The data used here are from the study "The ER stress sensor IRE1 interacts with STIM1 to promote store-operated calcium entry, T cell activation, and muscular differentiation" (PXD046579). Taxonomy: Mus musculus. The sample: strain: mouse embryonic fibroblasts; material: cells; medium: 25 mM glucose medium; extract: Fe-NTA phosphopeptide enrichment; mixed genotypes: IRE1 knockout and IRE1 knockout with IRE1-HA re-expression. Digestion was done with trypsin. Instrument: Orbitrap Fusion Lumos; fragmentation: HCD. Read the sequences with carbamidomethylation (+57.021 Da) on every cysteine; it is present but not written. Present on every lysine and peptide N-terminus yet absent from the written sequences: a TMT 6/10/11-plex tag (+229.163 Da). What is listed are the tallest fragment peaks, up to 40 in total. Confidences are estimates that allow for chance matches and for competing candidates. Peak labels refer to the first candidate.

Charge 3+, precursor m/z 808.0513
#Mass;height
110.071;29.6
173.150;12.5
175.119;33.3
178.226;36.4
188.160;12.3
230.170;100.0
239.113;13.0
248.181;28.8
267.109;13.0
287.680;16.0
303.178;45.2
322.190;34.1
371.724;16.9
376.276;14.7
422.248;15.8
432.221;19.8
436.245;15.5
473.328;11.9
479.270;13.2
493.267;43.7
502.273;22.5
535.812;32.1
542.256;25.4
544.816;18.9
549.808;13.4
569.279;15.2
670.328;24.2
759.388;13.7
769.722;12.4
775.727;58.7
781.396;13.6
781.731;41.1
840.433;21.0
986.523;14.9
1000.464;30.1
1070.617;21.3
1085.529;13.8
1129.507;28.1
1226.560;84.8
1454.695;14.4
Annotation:
mz,ion
110.071,imm H
175.119,y1
230.170,tag ion
239.113,internal TH
267.109,internal HE
287.680,b3++
303.178,y2
322.190,b4-H3PO4++
371.724,b5-H3PO4++
432.221,y3
436.245,b6-H3PO4++
493.267,b7-H3PO4++
542.256,b7++
549.808,b8-H3PO4++
569.279,y4
670.328,y5
1000.464,y8
1129.507,y9
1226.560,y10
Rank 1: STRS(ph)VENLPECGITHEQR (confidence 0.75); else S(ph)TRSVENLPECGITHEQR (confidence 0.15)
Neutral mass: 2421.132 Da